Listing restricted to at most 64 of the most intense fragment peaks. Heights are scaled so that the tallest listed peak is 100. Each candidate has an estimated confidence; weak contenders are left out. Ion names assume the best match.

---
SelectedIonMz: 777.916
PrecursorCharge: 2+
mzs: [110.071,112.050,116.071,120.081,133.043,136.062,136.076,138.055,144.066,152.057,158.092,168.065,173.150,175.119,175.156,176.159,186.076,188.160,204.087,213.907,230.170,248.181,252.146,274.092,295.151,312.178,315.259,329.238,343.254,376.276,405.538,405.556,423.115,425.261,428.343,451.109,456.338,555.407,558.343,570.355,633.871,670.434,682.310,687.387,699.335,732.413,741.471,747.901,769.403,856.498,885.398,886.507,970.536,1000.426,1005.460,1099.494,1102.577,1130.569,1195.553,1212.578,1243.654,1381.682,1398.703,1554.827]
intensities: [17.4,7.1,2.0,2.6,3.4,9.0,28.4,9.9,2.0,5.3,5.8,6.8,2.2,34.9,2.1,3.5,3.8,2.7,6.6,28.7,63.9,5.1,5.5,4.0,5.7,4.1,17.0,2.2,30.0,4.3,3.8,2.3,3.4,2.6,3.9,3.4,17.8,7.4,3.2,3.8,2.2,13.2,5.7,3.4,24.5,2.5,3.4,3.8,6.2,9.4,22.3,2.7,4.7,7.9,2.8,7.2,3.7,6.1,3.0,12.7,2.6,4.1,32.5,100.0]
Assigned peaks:
parent+: 1554.827
whole tag: 230.170
y1+: 175.119
b1+: 343.254
y5+: 699.335
y7+: 885.398
b2+: 456.338
immonium H: 110.071
a1+: 315.259
b4+: 670.434
y10+: 1212.578
b6+: 856.498
y8+: 1000.426
b3+: 555.407
y9+: 1099.494
parent-NH3++: 769.403
b8+: 1130.569
y1-NH3+: 158.092
y2-NH3+: 295.151
y5-NH3+: 682.310
b7+: 970.536
y2+: 312.178
a2+: 428.343
a8+: 1102.577
immonium C(cam): 133.043
b5+: 741.471
y10-NH3+: 1195.553
b9+: 1243.654
y3+: 425.261
Match: (tmt)-LLVDADNC(cam)LHR (prob. 99%)
Mods: a TMT 6/10/11-plex tag on the N-terminus and carbamidomethylation on C8; Elemental formula: C63[13C]4H112N19[15N]O20S; Intensity explained: 67%; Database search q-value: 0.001; Protein match: Constitutive coactivator of PPAR-gamma-like protein 1 (FAM120A, Q9NZB2); Precursor neutral mass: 1553.817 Da; Order not fixed by the main ion series: none

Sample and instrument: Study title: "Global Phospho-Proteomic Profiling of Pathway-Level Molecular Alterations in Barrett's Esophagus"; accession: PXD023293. The sample was obtained from Homo sapiens. The sample: material: esophageal biopsy; multiplexed: Barrett's esophagus, paired adjacent normal and non-Barrett's control biopsies. The proteins were cleaved with trypsin. Acquisition instrument: Q Exactive HF-X. Processing: isotope clusters collapsed and converted to charge 1; other peaks left as measured.